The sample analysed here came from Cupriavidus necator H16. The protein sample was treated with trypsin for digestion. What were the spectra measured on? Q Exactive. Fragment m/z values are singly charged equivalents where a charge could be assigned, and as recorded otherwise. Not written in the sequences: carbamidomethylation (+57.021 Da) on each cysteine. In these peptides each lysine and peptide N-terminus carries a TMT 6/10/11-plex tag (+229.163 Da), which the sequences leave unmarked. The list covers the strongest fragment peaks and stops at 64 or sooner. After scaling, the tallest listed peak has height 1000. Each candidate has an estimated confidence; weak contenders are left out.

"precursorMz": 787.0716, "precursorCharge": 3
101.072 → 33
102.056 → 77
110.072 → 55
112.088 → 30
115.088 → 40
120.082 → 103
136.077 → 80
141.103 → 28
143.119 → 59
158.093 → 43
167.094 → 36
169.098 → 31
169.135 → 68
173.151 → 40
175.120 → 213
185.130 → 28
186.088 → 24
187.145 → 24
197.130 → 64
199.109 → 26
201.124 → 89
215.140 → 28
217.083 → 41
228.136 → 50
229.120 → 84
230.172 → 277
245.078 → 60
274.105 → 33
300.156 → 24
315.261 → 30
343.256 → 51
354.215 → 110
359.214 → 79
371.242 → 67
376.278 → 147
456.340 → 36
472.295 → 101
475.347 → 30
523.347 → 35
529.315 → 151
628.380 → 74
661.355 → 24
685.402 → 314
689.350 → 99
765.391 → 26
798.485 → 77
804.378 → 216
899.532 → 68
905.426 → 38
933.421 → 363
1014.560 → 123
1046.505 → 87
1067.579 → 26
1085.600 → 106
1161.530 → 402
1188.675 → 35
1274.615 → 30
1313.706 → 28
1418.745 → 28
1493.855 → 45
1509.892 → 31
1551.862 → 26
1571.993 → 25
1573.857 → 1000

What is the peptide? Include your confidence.
ELGCDEIDIADTIGVGTPVR
P(correct): 99%

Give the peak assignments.
102.056: imm(E), 112.088: imm(R-NH3), 158.093: y1-NH3+, 169.135: int(PV-CO), 175.120: y1+, 185.130: int(IA), 187.145: int(TI-CO), 197.130: int(PV), 199.109: int(TP), 201.124: int(ID-CO), 215.140: int(TI), 217.083: int(DT), 228.136: y4-NH3++, 229.120: int(ID), 230.172: whole tag, 245.078: int(DE), 300.156: int(DIA), 354.215: y3-NH3+, 359.214: b1+, 371.242: y3+, 472.295: b2+, 529.315: b3+, 628.380: y6+, 661.355: a4+, 685.402: y7+, 689.350: b4+, 798.485: y8+, 804.378: b5+, 899.532: y9+, 905.426: a6+, 933.421: b6+, 1014.560: y10+, 1046.505: b7+, 1067.579: y11-H2O+, 1085.600: y11+, 1161.530: b8+, 1274.615: b9+, 1313.706: y13+

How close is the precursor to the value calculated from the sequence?
The deviation from the calculated m/z of 787.0719 is -0.4 ppm.

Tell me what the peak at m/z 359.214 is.
Ion: b1+. m/z: 359.214. Corresponds to the first residue (E), charge 1+.